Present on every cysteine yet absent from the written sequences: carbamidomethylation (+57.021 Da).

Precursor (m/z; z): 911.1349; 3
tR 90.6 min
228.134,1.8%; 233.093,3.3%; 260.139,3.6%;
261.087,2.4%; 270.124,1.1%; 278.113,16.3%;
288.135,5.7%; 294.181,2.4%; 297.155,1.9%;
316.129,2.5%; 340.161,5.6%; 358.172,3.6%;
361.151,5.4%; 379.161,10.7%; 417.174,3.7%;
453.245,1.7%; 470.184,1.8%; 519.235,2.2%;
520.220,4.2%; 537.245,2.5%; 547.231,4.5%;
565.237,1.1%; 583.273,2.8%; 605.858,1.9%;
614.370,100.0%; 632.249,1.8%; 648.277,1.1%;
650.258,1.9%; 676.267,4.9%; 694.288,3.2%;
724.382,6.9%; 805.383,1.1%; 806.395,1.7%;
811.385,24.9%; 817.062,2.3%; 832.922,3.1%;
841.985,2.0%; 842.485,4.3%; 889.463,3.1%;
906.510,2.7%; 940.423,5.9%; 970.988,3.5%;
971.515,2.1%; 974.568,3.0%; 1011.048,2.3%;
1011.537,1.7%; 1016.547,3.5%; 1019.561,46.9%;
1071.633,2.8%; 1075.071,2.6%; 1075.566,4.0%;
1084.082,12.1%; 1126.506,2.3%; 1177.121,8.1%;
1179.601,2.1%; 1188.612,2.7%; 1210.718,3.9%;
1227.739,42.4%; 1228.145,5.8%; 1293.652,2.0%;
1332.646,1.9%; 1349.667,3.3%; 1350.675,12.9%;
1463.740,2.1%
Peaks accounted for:
- 974.568: y8
- 1227.739: y10
- 614.370: y10++
- 841.985: y14++
- 906.510: y15++
- 1019.561: y17++
- 1084.082: y18++
- 1177.121: y19++
- 278.113: b2
- 379.161: b3
- 565.237: b4
- 694.288: b5
- 1210.718: y10-NH3
- 605.858: y10-NH3++
- 1011.048: y17-NH3++
- 1075.071: y18-H2O++
- 261.087: b2-NH3
- 361.151: b3-H2O
- 547.231: b4-H2O
- 676.267: b5-H2O
- 537.245: a4
- 228.134: internal NI
- 260.139: internal TW-CO
- 270.124: internal TW-H2O
- 288.135: internal TW
- 316.129: internal WE
- 417.174: internal TWE
- 583.273: internal PEENI
- 1075.566: y18-H2O++ isotope
Candidate: YNTWEPEENILDPRLLIAFQNR
How sure: 90%
Not ruled out: none in contention
Modifications: none; Calculated monoisotopic mass: 2730.3766 Da; Mass error: +2.3 ppm; Bond coverage: 8 of 21; Source protein: E3 SUMO-protein ligase CBX4 (CBX4, O00257); Protein positions: 39-60

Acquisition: The specimen is from Homo sapiens. The sample: strain: U2OS; treatment: hydroxyurea; time: 24 h; extract: His10-SUMO-2 conjugate purification (denaturing). Digestion enzyme: trypsin. Spectra were acquired by HCD fragmentation.